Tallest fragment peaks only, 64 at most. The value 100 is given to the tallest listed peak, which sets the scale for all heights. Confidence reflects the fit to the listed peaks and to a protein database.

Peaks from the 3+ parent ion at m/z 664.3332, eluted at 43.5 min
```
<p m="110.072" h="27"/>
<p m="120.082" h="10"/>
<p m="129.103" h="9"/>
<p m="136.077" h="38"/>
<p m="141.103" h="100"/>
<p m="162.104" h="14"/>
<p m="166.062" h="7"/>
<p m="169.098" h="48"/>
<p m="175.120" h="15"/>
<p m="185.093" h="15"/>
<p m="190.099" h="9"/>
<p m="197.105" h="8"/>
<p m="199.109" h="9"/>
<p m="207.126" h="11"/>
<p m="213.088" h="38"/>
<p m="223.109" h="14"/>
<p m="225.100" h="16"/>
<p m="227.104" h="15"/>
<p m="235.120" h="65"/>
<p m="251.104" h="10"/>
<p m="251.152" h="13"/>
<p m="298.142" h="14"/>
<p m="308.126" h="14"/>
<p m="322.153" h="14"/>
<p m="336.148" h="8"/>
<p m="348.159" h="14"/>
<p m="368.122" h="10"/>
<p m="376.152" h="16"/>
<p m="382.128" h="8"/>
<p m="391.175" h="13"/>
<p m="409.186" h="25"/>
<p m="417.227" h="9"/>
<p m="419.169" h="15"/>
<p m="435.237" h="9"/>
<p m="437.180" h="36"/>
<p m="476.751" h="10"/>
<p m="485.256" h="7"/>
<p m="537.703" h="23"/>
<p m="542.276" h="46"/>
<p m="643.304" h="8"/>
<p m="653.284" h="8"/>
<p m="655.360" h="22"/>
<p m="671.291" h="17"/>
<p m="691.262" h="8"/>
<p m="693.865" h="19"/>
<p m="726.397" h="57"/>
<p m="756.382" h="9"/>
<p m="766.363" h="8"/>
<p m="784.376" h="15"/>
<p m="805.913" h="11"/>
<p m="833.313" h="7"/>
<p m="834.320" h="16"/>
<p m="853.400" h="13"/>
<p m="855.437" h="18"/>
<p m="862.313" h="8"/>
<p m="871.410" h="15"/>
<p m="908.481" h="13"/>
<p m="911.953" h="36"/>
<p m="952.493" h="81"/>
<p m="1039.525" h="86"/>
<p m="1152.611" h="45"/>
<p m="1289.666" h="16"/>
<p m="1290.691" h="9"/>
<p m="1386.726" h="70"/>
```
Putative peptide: PAPDSHPHLSPEALGYFR (confidence 0.99)
Error: +4.0 ppm
Bonds covered: 13 of 17
From protein: Nucleolar protein 9 (NOP9, Q86U38)
Precursor neutral mass: 1989.978 Da
Fragment ions: 110.072 immonium H; 120.082 immonium F; 136.077 immonium Y; 141.103 a2; 169.098 b2; 175.120 y1; 185.093 internal SP; 197.105 internal SH-CO; 199.109 internal PE-CO; 207.126 internal HP-CO; 213.088 internal PD; 225.100 internal SH; 227.104 internal PE; 235.120 internal HP; 251.152 internal HL; 298.142 internal PEA; 322.153 internal SHP; 435.237 internal PHLS; 437.180 internal PDSH; 476.751 y8++; 485.256 y3; 542.276 y4; 655.360 y5; 671.291 internal PDSHPH; 693.865 y12++; 726.397 y6; 805.913 y14++; 855.437 y7; 911.953 y16++; 952.493 y8; 1039.525 y9; 1152.611 y10; 1289.666 y11; 1386.726 y12

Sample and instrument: Organism(s): Homo sapiens. The method of fragmentation was HCD.